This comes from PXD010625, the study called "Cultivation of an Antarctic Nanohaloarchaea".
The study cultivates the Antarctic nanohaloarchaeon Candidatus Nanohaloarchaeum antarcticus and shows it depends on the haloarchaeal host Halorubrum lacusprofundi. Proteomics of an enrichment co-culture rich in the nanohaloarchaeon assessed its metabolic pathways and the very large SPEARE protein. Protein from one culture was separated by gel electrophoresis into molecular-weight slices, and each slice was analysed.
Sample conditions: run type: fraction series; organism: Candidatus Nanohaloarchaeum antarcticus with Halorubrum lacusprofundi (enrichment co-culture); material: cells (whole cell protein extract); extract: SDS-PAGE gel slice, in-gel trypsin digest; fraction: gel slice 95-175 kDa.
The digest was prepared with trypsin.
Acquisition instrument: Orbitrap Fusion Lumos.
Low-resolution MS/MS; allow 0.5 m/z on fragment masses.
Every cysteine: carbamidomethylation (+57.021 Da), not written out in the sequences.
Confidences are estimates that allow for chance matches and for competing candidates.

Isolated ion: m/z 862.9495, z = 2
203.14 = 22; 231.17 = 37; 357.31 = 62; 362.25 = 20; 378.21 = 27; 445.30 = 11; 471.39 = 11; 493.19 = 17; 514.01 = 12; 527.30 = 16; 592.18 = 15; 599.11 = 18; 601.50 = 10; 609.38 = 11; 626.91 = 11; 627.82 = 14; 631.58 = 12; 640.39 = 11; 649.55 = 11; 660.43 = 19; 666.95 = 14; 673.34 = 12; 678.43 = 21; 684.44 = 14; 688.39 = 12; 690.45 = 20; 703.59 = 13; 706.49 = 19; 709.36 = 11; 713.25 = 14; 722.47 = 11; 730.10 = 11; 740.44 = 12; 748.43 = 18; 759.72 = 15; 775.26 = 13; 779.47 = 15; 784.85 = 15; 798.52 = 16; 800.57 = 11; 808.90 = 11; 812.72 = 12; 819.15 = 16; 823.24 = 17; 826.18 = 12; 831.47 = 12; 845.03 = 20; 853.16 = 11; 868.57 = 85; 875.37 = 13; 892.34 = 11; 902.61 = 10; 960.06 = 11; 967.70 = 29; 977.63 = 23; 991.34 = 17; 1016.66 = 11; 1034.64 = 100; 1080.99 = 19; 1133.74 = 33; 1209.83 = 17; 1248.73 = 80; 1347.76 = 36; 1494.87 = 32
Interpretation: VMFVDVGGTEYGIPIK, very strong, 99%
Mods: none
Elemental formula: C80H125N17O23S
Mass error: -0.6 ppm
Measured neutral mass: 1723.884 Da
Assignments: 1034.64 = y10, 1248.73 = y12, 357.31 = y3, 231.17 = b2, 1347.76 = y13, 1133.74 = y11, 1494.87 = y14, 378.21 = b3, 977.63 = y9, 203.14 = a2, 690.45 = y6, 748.43 = b7, 527.30 = y5, 673.34 = b6-H2O